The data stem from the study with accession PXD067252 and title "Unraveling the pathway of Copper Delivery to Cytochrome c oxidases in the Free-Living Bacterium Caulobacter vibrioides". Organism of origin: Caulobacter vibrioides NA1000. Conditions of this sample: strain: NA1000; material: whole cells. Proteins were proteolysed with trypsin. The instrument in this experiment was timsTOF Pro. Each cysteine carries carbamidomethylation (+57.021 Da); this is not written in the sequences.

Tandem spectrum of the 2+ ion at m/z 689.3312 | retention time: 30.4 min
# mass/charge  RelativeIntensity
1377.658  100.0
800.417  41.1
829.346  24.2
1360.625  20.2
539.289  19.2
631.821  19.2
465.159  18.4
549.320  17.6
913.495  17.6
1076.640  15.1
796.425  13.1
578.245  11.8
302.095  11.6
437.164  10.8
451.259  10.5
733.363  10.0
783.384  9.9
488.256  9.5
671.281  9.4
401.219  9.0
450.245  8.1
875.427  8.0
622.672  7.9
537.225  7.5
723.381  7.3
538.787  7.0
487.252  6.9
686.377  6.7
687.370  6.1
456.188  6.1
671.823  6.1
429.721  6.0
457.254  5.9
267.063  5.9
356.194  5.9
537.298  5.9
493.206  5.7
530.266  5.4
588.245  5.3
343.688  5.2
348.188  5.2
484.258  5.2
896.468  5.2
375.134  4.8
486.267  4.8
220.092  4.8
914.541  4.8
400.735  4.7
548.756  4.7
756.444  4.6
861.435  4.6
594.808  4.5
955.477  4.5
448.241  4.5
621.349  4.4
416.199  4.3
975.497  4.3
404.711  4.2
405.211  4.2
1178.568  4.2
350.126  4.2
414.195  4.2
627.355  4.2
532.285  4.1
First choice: DGEYINHVFQR
Confidence: 99%
Molecular formula: C61H88N18O19 | Precursor mass error: +0.4 ppm | Matched intensity: 52% | Backbone bonds with an ion: 7 of 10 | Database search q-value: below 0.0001 | Taxon: Caulobacter vibrioides | Observed mass: 1376.648 Da
Assignments: b3 302.095; y5++ 343.688; a4 437.164; y3 450.245; y7++ 457.254; b4 465.159; y8-NH3++ 530.266; y4-NH3 532.285; y8++ 538.787; y4 549.320; b5 578.245; y10++ 631.821; y5 686.377; y6-NH3 783.384; y6 800.417; b7 829.346; y7-NH3 896.468; y7 913.495; parent 1377.658